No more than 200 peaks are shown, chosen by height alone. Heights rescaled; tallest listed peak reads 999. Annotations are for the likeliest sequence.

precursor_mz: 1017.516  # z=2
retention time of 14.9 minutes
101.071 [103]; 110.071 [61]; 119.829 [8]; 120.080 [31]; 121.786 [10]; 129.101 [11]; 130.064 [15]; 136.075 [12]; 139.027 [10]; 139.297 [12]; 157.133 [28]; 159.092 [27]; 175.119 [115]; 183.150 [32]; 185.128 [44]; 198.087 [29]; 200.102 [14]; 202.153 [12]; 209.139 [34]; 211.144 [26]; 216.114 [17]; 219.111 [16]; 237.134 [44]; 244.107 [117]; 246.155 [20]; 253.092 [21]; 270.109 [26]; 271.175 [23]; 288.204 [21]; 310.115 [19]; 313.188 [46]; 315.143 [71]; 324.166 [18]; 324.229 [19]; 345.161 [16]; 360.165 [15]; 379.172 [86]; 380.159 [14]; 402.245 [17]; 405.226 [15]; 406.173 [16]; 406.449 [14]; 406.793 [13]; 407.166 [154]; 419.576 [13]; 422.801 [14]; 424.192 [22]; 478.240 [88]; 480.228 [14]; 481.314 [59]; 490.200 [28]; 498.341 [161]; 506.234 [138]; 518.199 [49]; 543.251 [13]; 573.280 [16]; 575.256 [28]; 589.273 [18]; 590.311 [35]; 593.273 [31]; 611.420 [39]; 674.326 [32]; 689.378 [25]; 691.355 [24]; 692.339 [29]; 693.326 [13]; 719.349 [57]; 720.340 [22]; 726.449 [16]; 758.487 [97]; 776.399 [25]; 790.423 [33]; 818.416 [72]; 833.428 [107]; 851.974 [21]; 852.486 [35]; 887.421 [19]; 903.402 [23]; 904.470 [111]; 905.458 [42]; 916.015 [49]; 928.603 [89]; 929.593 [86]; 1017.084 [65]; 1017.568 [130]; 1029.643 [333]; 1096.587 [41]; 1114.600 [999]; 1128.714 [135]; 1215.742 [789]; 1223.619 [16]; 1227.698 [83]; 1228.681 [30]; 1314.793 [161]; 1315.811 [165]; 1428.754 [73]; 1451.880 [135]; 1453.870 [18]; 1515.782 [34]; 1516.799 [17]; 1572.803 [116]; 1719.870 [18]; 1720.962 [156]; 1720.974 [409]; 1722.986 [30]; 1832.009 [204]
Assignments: 1114.600 y12; 244.107 b2; 1572.803 y17; 175.119 y1; 904.470 y10; 833.428 y9; 1227.698 y13; 1428.754 y15; 315.143 b3; 1096.587 y12-H2O; 590.311 y6; 1515.782 y16; 120.080 Imm-F; 159.092 Imm-W; 689.378 y7; 776.399 y8; 903.402 b9-NH3; 246.155 y2; 324.229 LPI internal; 887.421 y10-NH3; 1719.870 y18; 216.114 a2; 402.245 y4; 406.173 FGSN internal; 573.280 y6-NH3
Best candidate: GWAFGSNSLPIAGSVGMGVAR
P(correct): 0.99
Share of listed intensity explained: 29%
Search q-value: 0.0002
Precursor neutral mass: 2033.017 Da
Stretches of unproven order: G1-W2, N7-S8, P10-I11, G16-M17, G18-V19

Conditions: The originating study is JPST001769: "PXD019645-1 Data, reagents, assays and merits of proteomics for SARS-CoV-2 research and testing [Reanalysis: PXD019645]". The data also served to build spectral libraries for DIA and PRM assays of SARS-CoV-2 proteins. Digestion enzyme: trypsin. The peptides were measured on Orbitrap Fusion Lumos.